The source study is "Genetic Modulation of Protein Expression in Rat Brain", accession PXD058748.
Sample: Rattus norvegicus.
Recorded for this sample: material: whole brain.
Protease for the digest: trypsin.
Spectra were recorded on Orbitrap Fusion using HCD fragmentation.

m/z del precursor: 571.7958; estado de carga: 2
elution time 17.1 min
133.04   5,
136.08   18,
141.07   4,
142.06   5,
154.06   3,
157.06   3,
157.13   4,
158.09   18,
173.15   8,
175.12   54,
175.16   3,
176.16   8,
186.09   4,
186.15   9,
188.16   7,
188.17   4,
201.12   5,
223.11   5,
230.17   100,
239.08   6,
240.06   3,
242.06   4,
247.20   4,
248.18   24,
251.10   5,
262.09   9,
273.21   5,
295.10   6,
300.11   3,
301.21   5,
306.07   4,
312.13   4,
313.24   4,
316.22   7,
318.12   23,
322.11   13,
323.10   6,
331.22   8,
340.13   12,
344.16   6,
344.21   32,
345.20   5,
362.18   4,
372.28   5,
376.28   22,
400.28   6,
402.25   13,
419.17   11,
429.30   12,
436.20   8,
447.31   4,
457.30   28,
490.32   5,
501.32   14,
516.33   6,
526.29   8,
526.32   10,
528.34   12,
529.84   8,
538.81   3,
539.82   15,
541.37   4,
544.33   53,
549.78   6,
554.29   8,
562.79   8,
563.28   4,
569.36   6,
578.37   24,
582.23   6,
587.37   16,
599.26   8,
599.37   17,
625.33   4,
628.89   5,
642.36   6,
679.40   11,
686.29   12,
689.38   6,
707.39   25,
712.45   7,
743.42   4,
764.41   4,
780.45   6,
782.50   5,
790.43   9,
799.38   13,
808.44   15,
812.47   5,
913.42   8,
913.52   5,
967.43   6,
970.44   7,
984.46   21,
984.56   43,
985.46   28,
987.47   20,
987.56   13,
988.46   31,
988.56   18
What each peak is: y1 +R = 175.12 | y3 +TC(+57.02) = 436.20 | y4 +Y = 599.26 | y5 +S = 686.29 | y6 +L = 799.38 | b1 +(+229.16)-N = 344.21 | b2 +L = 457.30 | b3 +S = 544.33 | b4 +Y = 707.39 | b5 +T = 808.44 | y1-NH3 = 158.09 | y2-NH3 = 318.12 | y3-NH3 = 419.17 | y4-NH3 = 582.23 | b3-H2O = 526.32 | b4-H2O = 689.38 | b5-H2O = 790.43 | a1 = 316.22 | a2 = 429.30 | a3 = 516.33 | a4 = 679.40 | a5 = 780.45 | precursor-H2O²⁺ = 562.79 | precursor-NH3²⁺ = 563.28 | C(cam) immonium = 133.04 | Y immonium = 136.08 | whole tag = 230.17
Best match: (+229.16)-NLSYTC(+57.02)R
Reliability: confident
Modified residues: a TMT 6/10/11-plex tag on the N-terminus and carbamidomethylation on C6; Elemental formula: C45[13C]4H80N13[15N]O15S; Precursor mass error: +1.5 ppm; Intensity explained: 44%; Bond coverage: 6 of 6; Measured neutral mass: 1141.577 Da